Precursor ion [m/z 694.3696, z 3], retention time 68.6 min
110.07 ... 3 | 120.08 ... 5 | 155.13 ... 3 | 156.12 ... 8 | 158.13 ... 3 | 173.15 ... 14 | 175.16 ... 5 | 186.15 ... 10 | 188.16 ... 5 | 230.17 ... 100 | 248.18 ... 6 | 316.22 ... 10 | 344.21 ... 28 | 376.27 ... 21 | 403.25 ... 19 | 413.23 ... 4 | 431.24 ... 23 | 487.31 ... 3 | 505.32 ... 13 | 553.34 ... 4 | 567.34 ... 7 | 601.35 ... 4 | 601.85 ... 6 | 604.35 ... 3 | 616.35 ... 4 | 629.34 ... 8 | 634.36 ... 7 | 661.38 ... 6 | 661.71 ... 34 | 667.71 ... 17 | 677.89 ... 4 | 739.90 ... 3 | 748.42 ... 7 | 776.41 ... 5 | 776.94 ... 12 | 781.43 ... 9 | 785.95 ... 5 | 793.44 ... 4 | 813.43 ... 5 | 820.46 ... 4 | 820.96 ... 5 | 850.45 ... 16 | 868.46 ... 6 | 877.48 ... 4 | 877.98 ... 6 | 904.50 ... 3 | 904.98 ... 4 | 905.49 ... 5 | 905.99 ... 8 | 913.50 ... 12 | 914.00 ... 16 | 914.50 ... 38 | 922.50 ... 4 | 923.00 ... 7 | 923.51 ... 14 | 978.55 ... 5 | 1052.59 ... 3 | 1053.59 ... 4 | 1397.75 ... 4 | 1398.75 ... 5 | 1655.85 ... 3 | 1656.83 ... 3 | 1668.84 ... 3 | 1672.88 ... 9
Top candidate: (+229.16)-NSPTFK(+229.16)S(+79.97)FEEK(+229.16) - 99%
Modifications: a TMT 6/10/11-plex tag on the N-terminus, a TMT 6/10/11-plex tag on K6, phosphorylation on S7 and a TMT 6/10/11-plex tag on K11 | Molecular formula: C83[13C]12H149N17[15N]3O29P | Precursor mass error: +0.9 ppm | Matched intensity: 58% | Bonds covered: 9 of 10 | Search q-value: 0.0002 | Stretches of unproven order: P3-T4
Interpreted peaks: {"376.27": "y1 +K(+229.16)", "505.32": "y2 +E", "634.36": "y3 +E", "781.43": "y4 +F", "344.21": "b1 +(+229.16)-N", "431.24": "b2 +S", "629.34": "b4 +PT", "776.41": "b5 +F", "567.34": "b6^2 +K(+229.16)", "487.31": "y2-H2O", "616.35": "y3-H2O", "850.45": "y5-H3PO4", "604.35": "y6-H3PO4^2", "677.89": "y7-H3PO4^2", "776.94": "y9-H3PO4^2", "820.46": "y10-H3PO4^2", "413.23": "b2-H2O", "601.85": "b7-H3PO4^2", "739.90": "b9-H3PO4^2", "316.22": "a1", "403.25": "a2", "601.35": "a4", "748.42": "a5", "661.71": "parent-H3PO4^3", "120.08": "immonium F", "230.17": "whole tag", "820.96": "y10-H3PO4^2 isotope"}

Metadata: Sample: Homo sapiens. Conditions of this sample: strain: HuCCT1; material: biliary tract cancer cells; extract: IMAC phosphopeptide enrichment. For digestion, trypsin was used. The peptides were measured on Q Exactive.